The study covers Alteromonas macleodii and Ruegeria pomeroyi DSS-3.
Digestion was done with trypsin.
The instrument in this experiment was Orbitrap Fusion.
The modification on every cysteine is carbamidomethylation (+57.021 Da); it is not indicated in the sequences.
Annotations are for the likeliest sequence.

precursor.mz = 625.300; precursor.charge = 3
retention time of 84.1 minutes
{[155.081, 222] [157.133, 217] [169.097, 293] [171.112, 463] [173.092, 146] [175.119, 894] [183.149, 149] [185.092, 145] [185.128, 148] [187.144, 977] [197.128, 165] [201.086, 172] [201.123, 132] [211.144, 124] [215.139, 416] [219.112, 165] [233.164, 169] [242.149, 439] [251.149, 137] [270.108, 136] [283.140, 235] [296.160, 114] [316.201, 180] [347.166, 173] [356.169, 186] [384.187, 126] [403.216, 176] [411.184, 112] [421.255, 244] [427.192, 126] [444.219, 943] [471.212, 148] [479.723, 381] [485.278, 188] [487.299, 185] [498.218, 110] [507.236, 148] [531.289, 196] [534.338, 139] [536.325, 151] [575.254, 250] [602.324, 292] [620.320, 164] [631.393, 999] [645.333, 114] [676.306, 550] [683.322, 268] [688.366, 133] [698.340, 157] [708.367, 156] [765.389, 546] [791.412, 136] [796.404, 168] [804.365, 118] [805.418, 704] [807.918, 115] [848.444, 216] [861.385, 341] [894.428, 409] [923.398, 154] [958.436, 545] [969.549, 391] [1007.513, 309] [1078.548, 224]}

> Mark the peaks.
173.09 -> a2; 175.12 -> y1; 201.09 -> b2; 270.11 -> internal PGD; 283.14 -> internal PGQ; 296.16 -> b3-18; 347.17 -> y3; 384.19 -> internal PGQT; 411.18 -> b4-18; 427.19 -> y4-17; 444.22 -> y4; 471.21 -> y9-17^2; 479.72 -> y9^2; 498.22 -> b5-18; 575.25 -> y5; 676.31 -> y6; 698.34 -> b7-18; 804.37 -> y7; 861.39 -> y8; 958.44 -> y9

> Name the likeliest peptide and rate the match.
EALDSVTLSPGQTMPGDR, probability 90%
Probable second peptide in the scan: AFHVGGNIATTPGDVVYR, 3+, precursor 625.32. Ions: 219.11 -> b2; 356.17 -> b3; 683.32 -> b7; 708.37 -> y6; 796.40 -> b8; 805.42 -> y7; 1007.51 -> y9; 1078.55 -> y10